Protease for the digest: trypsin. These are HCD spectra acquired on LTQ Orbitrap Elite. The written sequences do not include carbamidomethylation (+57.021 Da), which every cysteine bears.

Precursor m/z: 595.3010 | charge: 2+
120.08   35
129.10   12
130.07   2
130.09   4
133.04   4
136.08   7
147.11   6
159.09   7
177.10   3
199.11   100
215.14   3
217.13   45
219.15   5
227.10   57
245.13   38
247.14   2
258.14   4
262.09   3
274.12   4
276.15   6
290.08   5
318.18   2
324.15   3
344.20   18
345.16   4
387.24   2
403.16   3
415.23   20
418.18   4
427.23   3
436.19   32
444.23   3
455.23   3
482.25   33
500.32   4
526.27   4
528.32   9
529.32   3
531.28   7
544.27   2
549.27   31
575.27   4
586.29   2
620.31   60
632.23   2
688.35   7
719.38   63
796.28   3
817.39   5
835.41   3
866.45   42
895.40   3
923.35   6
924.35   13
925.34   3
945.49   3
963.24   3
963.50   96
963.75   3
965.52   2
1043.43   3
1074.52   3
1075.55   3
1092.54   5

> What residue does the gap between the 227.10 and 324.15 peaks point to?
Observed 97.05, residue mass 97.05, matched to proline (P).

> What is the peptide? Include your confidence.
1. PEPFVALCEK [99%]

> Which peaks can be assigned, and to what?
immonium F (120.08) | y1-H2O (129.10) | y1-NH3 (130.09) | immonium C(cam) (133.04) | y1 (147.11) | a2 (199.11) | int PF-CO (217.13) | int FV-CO (219.15) | b2 (227.10) | int PF (245.13) | int FV (247.14) | y2-H2O (258.14) | int CE-CO (262.09) | int LC (274.12) | y2 (276.15) | int CE (290.08) | int FVA (318.18) | b3 (324.15) | int PFV (344.20) | int LCE (403.16) | int PFVA (415.23) | y3-H2O (418.18) | y3 (436.19) | int VALC (444.23) | y8++ (482.25) | int PFVAL (528.32) | y4 (549.27) | p-H2O++ (586.29) | y5 (620.31) | int PFVALC (688.35) | y6 (719.38) | y7 (866.45) | y8-H2O (945.49) | y8 (963.50) | y9 (1092.54)

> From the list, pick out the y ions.
y1, y2, y3, y4, y5, y6, y7, y8 and y9.